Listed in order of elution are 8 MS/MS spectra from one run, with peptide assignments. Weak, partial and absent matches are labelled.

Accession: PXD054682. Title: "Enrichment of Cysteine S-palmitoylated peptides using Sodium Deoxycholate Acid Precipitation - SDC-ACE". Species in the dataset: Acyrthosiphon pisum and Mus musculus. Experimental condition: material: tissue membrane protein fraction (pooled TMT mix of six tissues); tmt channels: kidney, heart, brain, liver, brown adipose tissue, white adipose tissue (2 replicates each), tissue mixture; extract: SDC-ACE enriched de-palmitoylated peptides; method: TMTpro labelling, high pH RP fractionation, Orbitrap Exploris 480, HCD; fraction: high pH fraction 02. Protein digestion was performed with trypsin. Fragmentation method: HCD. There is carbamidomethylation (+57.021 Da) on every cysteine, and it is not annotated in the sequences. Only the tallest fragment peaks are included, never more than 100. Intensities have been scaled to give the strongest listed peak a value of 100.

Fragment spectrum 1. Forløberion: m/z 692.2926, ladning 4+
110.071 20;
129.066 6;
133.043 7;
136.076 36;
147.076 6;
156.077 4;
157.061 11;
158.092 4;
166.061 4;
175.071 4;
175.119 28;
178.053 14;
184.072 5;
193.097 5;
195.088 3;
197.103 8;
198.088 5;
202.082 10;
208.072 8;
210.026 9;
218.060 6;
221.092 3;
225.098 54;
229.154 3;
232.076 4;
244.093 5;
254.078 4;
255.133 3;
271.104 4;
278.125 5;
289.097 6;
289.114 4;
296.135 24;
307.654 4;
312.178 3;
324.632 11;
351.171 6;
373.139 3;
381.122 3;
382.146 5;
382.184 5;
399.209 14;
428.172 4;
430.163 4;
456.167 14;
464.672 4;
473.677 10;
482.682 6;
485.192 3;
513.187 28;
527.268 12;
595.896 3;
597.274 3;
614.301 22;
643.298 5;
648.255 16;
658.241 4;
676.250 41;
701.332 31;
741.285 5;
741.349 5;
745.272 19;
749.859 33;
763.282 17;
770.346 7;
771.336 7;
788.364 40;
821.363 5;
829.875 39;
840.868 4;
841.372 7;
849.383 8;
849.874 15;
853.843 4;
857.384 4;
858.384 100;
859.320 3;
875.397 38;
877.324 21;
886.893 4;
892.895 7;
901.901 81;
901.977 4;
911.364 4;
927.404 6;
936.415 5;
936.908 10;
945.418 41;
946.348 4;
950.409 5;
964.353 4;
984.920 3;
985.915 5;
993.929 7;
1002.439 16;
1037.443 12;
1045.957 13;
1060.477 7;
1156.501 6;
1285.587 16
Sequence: no peptide assigned
Measured neutral mass: 2765.141 Da

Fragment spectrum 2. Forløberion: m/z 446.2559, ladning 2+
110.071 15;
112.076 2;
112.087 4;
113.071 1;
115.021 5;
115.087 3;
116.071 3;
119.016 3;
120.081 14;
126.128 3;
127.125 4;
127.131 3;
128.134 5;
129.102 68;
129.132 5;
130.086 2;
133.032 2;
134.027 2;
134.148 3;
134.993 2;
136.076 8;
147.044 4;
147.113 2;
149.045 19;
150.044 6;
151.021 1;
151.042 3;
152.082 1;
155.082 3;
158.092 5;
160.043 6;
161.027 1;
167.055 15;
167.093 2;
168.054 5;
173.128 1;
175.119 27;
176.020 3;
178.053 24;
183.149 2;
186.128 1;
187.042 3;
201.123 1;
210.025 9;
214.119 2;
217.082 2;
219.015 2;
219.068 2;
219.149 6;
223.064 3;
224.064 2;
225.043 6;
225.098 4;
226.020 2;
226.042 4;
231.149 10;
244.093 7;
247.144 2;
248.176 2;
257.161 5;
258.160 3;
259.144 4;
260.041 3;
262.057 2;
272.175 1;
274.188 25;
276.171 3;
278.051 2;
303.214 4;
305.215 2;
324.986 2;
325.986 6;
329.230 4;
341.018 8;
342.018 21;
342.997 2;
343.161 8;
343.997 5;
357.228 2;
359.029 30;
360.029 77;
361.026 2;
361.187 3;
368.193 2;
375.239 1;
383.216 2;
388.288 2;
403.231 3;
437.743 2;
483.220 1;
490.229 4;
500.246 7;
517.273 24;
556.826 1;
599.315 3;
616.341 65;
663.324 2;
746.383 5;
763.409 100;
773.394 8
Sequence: KFVNEVR
Estimated probability: 0.95
Cleavages seen: 6 of 6 | Measured neutral mass: 890.497 Da
Peak assignments: 112.087 is R-NH3 immonium; 120.081 is F immonium; 158.092 is y1-NH3; 175.119 is y1; 248.176 is a2; 257.161 is y2-NH3; 258.160 is b2-H2O; 274.188 is y2; 276.171 is b2; 343.161 is int VNE; 357.228 is b3-H2O; 361.187 is int FVN; 375.239 is b3; 403.231 is y3; 437.743 is prec-NH3++; 490.229 is int FVNE; 500.246 is y4-NH3; 517.273 is y4; 599.315 is y5-NH3; 616.341 is y5; 746.383 is y6-NH3; 763.409 is y6

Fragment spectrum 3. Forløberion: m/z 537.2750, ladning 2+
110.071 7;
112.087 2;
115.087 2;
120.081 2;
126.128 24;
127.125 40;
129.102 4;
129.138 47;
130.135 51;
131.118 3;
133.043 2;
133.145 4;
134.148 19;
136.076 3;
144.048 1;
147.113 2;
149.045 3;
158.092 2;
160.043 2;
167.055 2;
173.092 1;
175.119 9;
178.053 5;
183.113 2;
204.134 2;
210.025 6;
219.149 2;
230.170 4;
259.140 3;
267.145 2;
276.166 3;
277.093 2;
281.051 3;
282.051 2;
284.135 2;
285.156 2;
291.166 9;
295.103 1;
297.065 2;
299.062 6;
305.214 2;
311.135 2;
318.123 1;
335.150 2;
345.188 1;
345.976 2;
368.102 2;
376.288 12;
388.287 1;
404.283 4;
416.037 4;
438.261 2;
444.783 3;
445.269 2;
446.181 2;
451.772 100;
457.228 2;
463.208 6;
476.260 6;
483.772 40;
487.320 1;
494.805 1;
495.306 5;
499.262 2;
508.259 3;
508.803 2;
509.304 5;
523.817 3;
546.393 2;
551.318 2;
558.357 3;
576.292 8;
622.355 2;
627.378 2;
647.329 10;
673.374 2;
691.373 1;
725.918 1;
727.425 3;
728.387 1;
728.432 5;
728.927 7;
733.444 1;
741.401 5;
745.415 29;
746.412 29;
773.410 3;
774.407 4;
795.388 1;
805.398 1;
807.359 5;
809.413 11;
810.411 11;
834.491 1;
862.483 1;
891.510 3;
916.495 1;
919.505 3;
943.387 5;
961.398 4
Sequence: unassigned
Measured neutral mass: 1072.535 Da

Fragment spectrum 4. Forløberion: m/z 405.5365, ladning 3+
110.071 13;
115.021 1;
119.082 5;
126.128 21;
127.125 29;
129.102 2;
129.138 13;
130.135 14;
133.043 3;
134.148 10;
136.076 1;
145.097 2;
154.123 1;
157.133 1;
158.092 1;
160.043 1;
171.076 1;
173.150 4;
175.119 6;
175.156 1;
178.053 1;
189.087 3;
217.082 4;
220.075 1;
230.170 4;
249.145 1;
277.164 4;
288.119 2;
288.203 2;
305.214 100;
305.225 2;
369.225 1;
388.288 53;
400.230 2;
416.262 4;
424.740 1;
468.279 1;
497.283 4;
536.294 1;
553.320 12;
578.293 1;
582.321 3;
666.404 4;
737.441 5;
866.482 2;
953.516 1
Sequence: TCSEAIHQLR
Estimated probability: 0.99
Cleavages seen: 8 of 9 | Measured neutral mass: 1213.588 Da
Peak assignments: 110.071 is H immonium; 133.043 is C(cam) immonium; 158.092 is y1-NH3; 175.119 is y1; 277.164 is y4++; 288.203 is y2; 369.225 is y6++; 416.262 is y3; 424.740 is y7-H2O++; 536.294 is y4-NH3; 553.320 is y4; 666.404 is y5; 737.441 is y6; 866.482 is y7; 953.516 is y8

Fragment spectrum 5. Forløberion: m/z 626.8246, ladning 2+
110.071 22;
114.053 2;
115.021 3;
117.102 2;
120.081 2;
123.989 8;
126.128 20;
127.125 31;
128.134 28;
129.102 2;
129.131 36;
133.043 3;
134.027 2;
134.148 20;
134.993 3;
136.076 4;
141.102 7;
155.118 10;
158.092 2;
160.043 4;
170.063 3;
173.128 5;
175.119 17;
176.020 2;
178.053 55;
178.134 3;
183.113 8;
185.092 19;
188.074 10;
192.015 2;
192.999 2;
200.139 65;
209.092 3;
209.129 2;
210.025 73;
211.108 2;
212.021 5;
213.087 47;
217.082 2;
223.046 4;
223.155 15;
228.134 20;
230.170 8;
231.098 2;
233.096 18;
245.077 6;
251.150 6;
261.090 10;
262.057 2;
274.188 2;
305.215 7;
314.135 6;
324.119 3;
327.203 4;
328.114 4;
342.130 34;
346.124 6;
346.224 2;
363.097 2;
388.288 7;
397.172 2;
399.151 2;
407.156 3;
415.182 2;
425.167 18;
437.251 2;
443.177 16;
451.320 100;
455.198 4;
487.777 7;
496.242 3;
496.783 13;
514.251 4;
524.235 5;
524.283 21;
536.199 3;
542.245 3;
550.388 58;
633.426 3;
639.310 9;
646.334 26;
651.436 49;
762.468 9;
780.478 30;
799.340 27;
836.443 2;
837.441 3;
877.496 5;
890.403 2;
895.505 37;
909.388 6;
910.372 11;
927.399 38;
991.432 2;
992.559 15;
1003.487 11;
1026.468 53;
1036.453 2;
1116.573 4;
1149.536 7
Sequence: unknown
Measured neutral mass: 1251.635 Da

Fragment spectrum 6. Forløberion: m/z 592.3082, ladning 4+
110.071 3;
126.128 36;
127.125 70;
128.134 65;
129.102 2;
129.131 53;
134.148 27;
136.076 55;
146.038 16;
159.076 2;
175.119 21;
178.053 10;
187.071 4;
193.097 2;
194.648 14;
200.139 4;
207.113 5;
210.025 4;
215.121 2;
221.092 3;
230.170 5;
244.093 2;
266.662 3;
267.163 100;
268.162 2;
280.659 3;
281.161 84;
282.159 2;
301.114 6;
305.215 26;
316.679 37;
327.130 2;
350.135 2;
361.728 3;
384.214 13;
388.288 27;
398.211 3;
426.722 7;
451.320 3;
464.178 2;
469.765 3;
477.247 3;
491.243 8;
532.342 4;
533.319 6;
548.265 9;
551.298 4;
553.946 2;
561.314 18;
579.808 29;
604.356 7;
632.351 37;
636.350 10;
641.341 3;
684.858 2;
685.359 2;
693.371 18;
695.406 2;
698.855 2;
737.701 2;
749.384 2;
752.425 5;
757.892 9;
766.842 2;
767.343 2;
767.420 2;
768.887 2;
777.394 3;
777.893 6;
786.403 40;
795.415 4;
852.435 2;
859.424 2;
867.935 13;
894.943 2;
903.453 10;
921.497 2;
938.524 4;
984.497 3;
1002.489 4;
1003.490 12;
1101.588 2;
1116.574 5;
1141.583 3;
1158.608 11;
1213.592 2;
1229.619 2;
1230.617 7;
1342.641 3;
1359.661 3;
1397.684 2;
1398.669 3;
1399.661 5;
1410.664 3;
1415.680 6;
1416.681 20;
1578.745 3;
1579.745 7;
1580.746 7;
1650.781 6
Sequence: unknown
Measured neutral mass: 2365.204 Da

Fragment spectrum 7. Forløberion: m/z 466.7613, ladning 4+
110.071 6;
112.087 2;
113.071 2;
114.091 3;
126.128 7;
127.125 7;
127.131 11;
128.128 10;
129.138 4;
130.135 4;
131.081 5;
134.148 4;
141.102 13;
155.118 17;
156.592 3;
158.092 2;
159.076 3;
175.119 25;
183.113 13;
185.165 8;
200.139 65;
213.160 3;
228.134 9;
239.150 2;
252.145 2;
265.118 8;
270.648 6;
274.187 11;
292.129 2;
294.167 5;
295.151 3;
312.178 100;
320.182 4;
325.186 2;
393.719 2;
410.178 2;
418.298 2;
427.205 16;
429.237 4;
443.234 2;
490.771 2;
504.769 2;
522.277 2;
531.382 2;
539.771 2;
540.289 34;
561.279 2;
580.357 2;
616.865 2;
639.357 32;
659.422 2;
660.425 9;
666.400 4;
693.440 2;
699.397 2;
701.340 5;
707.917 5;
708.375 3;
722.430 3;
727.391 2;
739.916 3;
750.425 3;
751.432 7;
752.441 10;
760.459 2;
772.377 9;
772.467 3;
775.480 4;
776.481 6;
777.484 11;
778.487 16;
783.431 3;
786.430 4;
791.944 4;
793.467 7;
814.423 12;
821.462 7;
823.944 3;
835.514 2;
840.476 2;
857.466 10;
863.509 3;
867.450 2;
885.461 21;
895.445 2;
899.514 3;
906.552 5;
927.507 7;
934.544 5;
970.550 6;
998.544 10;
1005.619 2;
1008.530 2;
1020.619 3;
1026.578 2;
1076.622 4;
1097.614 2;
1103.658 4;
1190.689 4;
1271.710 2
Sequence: NIASM(+15.99)VRPGGLLVIDHR
Estimated probability: 0.99
Cleavages seen: 13 of 16 | Measured neutral mass: 1863.016 Da
Peak assignments: 110.071 is H immonium; 112.087 is R-NH3 immonium; 131.081 is int AS-CO; 156.592 is y2++; 158.092 is y1-NH3; 159.076 is int AS; 175.119 is y1; 185.165 is int LV-CO; 200.139 is a2; 213.160 is int LV; 228.134 is b2; 270.648 is y4++; 294.167 is y2-H2O; 295.151 is y2-NH3; 312.178 is y2; 320.182 is y5++; 325.186 is int PGGL; 410.178 is y3-NH3; 427.205 is y3; 443.234 is b8++; 522.277 is y4-H2O; 540.289 is y4; 616.865 is y11++; 639.357 is y5; 666.400 is y12++; 707.917 is y13-CH4SO++; 739.916 is y13++; 751.432 is y14-CH4SO++; 752.441 is y6; 783.431 is y14++; 821.462 is b8-CH4SO; 857.466 is a8; 867.450 is b8-H2O; 885.461 is b8; 1076.622 is y10

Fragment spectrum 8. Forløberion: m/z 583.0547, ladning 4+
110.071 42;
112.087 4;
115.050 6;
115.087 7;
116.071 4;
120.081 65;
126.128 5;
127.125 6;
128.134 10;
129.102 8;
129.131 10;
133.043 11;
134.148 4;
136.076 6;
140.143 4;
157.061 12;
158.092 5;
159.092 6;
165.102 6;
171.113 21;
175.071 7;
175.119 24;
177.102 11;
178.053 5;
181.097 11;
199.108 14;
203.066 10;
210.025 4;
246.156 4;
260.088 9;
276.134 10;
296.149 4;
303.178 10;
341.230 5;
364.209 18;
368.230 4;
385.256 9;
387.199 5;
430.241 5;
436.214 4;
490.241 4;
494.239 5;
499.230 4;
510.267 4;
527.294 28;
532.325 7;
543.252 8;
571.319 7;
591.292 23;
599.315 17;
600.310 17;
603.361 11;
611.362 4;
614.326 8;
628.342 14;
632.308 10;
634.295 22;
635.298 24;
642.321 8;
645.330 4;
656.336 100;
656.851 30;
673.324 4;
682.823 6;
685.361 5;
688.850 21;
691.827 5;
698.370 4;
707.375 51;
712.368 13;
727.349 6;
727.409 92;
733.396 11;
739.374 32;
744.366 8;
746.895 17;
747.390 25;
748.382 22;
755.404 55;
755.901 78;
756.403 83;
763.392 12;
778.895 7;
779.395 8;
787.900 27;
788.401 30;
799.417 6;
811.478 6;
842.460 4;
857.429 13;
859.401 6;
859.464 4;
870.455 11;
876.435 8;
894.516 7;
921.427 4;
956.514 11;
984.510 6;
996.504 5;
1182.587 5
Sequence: IAREEGVPTLWRGCIPTM(+15.99)AR
Estimated probability: 0.99
Cleavages seen: 13 of 19 | Measured neutral mass: 2328.190 Da
Peak assignments: 112.087 is R-NH3 immonium; 133.043 is C(cam) immonium; 158.092 is y1-NH3; 159.092 is W immonium; 175.119 is y1; 246.156 is y2; 296.149 is y5++; 341.230 is b3; 430.241 is y4-CH4SO; 494.239 is y4; 527.294 is y5-CH4SO; 571.319 is a5; 591.292 is y5; 599.315 is b5; 600.310 is y10-CH4SO++; 628.342 is a6; 632.308 is y10++; 656.336 is b6; 656.851 is y11-CH4SO++; 688.850 is y11++; 707.375 is y12-CH4SO++; 727.409 is a7; 733.396 is b13++; 739.374 is y12++; 755.404 is b7; 755.901 is y13-CH4SO++; 756.403 is y13-CH4SO++ iso1; 778.895 is y13-H2O++; 779.395 is y13-H2O++ iso1; 787.900 is y13++; 788.401 is y13++ iso1; 857.429 is y15-NH3++; 921.427 is y8